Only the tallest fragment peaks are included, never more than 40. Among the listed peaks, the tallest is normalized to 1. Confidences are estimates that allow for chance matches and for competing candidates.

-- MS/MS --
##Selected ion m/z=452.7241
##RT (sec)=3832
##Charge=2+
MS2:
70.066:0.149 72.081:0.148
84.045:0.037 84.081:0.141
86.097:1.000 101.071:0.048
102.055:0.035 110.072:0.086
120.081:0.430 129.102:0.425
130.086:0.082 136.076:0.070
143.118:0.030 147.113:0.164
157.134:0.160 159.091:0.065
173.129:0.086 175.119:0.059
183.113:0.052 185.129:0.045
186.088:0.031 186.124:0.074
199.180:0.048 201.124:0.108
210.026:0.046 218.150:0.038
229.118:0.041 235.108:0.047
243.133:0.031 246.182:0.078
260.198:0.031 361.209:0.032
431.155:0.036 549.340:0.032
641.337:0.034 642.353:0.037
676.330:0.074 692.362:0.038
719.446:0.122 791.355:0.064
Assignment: LDWEDVK, probability 99%
Modified residues: none
Formula: C41H61N9O14
Explained intensity: 58%
Cleavages seen: 5 of 6
Protein match: Small ribosomal subunit protein uS5m (MRPS5, P82675)
Organism: Homo sapiens
Order not shown by the fragments: W3-E4
Fragment matches: 147.113 -> y1, 246.182 -> y2, 361.209 -> y3, 676.330 -> y5, 791.355 -> y6, 229.118 -> b2, 129.102 -> y1-H2O, 130.086 -> y1-NH3, 201.124 -> a2, 431.155 -> int(DWE), 72.081 -> Imm-V, 84.045 -> Imm-E-H2O, 84.081 -> Imm-K-NH3, 86.097 -> Imm-L/I, 102.055 -> Imm-E, 159.091 -> Imm-W

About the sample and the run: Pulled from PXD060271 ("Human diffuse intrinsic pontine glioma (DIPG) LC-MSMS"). Sample: Homo sapiens. The digest was prepared with trypsin. Tandem mass spectra were obtained on Q Exactive HF by means of HCD fragmentation.